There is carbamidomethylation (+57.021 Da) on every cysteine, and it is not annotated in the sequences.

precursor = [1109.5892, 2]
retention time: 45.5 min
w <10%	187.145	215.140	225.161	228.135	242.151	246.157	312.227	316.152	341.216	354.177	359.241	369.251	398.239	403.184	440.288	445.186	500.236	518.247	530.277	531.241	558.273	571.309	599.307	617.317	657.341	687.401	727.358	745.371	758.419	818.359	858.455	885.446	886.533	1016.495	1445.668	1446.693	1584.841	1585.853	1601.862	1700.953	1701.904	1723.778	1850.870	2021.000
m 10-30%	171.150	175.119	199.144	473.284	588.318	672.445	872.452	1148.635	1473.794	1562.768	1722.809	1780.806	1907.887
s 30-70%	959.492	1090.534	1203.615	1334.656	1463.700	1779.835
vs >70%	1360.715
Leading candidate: TLSSEVQIPDFDVDLGTILR (probable, 90%)
PTMs: none | Theoretical neutral mass: 2217.1529 Da | Precursor mass error: +4.9 ppm | Explained intensity: 30% | Backbone bonds with an ion: 9 of 19 | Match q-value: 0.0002 | Termini: one end was not made by the enzyme
Peak identities: 175.119 [y1], 672.445 [y6], 886.533 [y8], 1148.635 [y10], 1360.715 [y12], 1473.794 [y13], 1601.862 [y14], 1700.953 [y15], 215.140 [b2], 518.247 [b5], 617.317 [b6], 745.371 [b7], 858.455 [b8], 1584.841 [y14-NH3], 500.236 [b5-H2O], 599.307 [b6-H2O], 727.358 [b7-H2O], 187.145 [a2], 316.152 [int. SEV], 403.184 [int. SSEV], 1585.853 [y14-NH3 iso1]

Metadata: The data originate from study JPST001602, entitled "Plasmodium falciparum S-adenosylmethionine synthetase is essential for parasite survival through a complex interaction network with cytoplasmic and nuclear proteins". Sample details: organism: Plasmodium falciparum; strain: NF54; extract: streptavidin pull-down of biotinylated proteins; method: nanoLC-MS/MS Orbitrap Exploris 480 DDA positive mode. The peptides result from digestion with trypsin. The technique used to fragment the peptides was HCD.